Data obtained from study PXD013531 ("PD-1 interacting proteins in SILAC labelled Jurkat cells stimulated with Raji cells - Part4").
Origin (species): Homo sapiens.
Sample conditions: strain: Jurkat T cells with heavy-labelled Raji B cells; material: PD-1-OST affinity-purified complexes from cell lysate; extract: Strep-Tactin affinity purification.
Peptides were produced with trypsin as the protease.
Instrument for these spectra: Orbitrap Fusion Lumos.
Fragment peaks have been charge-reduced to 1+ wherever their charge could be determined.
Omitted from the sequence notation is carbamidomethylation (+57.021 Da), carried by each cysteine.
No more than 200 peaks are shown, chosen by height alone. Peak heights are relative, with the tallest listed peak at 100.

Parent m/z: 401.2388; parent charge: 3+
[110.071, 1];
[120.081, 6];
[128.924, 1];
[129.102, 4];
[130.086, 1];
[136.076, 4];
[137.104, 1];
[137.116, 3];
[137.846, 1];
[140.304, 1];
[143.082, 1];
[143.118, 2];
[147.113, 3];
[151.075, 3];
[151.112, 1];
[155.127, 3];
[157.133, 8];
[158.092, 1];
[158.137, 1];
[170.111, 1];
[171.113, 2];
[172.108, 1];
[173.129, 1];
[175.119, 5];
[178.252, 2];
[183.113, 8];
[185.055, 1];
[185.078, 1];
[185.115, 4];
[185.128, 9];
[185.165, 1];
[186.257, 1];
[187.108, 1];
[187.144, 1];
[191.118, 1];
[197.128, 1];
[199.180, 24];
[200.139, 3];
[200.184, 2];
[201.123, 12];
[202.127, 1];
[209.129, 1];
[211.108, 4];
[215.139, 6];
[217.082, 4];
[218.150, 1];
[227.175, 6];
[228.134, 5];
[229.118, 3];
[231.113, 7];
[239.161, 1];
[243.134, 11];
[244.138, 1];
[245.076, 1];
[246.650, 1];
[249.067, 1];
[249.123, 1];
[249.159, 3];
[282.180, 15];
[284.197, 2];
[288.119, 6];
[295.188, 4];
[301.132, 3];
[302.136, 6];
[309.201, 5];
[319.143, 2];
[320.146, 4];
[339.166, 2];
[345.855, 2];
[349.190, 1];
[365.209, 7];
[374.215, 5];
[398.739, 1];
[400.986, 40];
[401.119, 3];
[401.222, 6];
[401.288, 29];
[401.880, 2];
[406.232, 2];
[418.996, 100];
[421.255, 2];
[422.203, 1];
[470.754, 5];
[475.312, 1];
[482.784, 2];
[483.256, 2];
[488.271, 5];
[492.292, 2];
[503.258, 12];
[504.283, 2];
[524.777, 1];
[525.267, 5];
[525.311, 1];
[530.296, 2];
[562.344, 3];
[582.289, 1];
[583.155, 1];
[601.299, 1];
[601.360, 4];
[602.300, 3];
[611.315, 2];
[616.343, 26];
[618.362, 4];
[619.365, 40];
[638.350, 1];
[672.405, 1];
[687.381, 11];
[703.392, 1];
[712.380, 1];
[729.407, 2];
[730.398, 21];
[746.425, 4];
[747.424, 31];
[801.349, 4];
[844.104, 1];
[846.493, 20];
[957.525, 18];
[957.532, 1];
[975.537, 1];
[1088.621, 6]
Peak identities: 137.12 (y1-H2O); 155.13 (y1); 199.18 (a2); 200.18 (a2 isotope); 227.18 (b2); 309.20 (y3); 365.21 (y7-H2O²⁺); 374.22 (y7²⁺); 475.31 (y4); 488.27 (y9²⁺); 562.34 (y5); 601.36 (y6-H2O); 619.37 (y6); 729.41 (y7-H2O); 730.40 (y7-NH3); 747.42 (y7); 846.49 (y8); 957.53 (y9-H2O); 975.54 (y9); 1088.62 (y10)
Best candidate: LLEVQGSR[Label:13C(6)15N(4)]PGK[Label:13C(6)15N(2)] 99%
Intensity explained: 30%; Backbone bonds with an ion: 9 of 10; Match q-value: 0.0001; Protein match: Serine/threonine-protein phosphatase PP1-alpha catalytic subunit (PPP1CA, P62136); Protein positions: 16-26; Observed mass: 1200.695 Da; Stretches of unproven order: P9-G10